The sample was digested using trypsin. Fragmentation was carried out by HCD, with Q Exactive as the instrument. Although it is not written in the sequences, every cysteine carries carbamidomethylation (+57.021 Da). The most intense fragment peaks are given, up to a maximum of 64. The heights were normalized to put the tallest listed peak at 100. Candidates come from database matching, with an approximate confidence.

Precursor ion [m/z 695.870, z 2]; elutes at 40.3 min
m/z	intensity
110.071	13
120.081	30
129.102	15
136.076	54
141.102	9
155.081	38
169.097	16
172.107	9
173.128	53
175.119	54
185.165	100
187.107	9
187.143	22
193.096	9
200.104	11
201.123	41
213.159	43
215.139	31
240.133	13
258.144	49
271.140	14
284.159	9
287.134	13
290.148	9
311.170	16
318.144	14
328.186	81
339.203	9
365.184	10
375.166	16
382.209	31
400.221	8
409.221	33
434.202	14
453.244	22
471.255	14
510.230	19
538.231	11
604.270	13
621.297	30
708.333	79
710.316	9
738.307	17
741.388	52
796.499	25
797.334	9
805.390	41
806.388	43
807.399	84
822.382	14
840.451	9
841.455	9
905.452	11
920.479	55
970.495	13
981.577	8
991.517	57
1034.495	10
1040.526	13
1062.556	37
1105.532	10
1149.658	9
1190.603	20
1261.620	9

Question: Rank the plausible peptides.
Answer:
* SLGAAALVSPDAYR - confident, 99%

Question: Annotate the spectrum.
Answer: 185.17 is int. LV-CO | 807.40 is y7 | 708.33 is y6 | 991.52 is y9 | 920.48 is y8 | 175.12 is y1 | 136.08 is imm(Y) | 173.13 is a2 | 258.14 is b3 | 213.16 is int. LV | 201.12 is b2 | 1062.56 is y10 | 409.22 is y3 | 382.21 is b5-H2O | 621.30 is y5 | 453.24 is b6-H2O | 1190.60 is y12 | 169.10 is int. VS-H2O | 311.17 is b4-H2O | 271.14 is int. GAAA | 471.26 is b6 | 240.13 is b3-H2O | 604.27 is y5-NH3 | 200.10 is int. GAA | 284.16 is int. VSP | 187.11 is int. VS | 400.22 is b5